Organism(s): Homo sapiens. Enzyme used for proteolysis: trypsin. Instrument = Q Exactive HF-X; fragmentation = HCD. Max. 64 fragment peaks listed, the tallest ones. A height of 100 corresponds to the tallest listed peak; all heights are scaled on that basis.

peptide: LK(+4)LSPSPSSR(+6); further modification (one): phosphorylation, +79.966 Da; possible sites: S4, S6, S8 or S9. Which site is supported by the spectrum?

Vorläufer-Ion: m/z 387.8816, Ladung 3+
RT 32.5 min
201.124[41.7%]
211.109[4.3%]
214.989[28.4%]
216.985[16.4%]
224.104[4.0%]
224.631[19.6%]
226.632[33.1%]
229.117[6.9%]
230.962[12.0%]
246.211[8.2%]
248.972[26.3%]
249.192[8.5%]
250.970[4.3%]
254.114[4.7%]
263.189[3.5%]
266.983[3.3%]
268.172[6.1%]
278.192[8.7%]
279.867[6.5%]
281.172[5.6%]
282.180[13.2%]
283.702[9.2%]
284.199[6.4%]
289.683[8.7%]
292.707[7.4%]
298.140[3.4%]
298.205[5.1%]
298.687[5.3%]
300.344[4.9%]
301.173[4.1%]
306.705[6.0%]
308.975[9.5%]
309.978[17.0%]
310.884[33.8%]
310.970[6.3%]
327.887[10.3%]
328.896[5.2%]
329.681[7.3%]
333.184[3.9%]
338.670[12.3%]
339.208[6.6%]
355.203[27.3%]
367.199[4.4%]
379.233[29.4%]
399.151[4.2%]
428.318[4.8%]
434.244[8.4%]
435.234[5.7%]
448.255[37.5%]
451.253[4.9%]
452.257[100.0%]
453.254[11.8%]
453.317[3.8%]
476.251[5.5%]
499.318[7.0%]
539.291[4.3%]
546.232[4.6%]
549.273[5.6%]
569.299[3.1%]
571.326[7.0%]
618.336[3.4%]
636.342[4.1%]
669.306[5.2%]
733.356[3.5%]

The modification is assigned to S4: LK(+4)LS(ph)PSPSSR(+6). With the modification on S4 there is a fit to y5 at 539.291 and y6 at 636.342; with it on S6 there is not. Take y4++ at 226.632, y3 at 355.203 and y4 at 452.257: this evidence fits S4 and not S8. Ion(s) y4++ at 226.632, y3 at 355.203 and y4 at 452.257: match for S4, no match for S9.

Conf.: 0.99
Peak annotations: y4++ at 226.632; b2 at 246.211; b5-H3PO4++ at 263.189; y2 at 268.172; b6-H3PO4++ at 306.705; y3 at 355.203; b4-H3PO4 at 428.318; y4-H2O at 434.244; y4-NH3 at 435.234; y4 at 452.257; y5 at 539.291; y6-H2O at 618.336; y6 at 636.342